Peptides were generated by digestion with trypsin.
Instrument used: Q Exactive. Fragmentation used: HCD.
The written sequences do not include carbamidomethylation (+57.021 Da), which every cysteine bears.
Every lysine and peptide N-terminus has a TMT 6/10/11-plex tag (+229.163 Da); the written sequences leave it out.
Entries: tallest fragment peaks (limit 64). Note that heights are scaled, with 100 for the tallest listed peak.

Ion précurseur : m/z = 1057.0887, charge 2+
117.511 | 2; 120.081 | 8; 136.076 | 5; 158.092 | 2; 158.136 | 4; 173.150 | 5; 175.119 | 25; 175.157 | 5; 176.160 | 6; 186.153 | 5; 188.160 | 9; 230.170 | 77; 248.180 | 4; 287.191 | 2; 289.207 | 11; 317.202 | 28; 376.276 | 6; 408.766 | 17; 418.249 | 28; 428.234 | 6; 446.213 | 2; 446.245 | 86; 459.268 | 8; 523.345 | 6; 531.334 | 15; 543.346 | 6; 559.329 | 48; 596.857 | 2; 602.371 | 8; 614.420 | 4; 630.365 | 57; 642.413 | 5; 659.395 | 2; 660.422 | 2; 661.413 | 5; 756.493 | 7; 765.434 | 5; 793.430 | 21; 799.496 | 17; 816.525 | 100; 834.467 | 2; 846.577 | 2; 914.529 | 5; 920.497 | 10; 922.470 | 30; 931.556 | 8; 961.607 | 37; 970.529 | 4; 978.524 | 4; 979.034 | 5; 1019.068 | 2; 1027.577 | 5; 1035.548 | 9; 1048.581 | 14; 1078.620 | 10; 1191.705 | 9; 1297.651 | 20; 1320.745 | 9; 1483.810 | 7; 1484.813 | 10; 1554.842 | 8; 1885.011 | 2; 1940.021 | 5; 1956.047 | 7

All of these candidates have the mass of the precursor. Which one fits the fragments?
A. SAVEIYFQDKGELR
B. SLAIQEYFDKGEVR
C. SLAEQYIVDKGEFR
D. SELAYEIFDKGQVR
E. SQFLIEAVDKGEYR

D, namely SELAYEIFDKGQVR. The b and y ion matches total 2 for A, 3 for B, 5 for C, 19 for D and 2 for E.

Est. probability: 0.99
Fragment assignments:
120.081,immonium F
136.076,immonium Y
158.092,y1-NH3
175.119,y1
230.170,intact tag
289.207,a1
317.202,b1
418.249,a2
428.234,b2-H2O
446.245,b2
459.268,y4
531.334,a3
543.346,internal KGQ
559.329,b3
602.371,a4
630.365,b4
642.413,internal KGQV
765.434,a5
793.430,b5
799.496,y5-NH3
816.525,y5
834.467,y12²⁺
914.529,y6-NH3
920.497,b12²⁺
922.470,b6
931.556,y6
1035.548,b7
1048.581,precursor-NH3²⁺
1078.620,y7
1191.705,y8
1297.651,b9
1320.745,y9
1483.810,y10
1484.813,y10 13C
1554.842,y11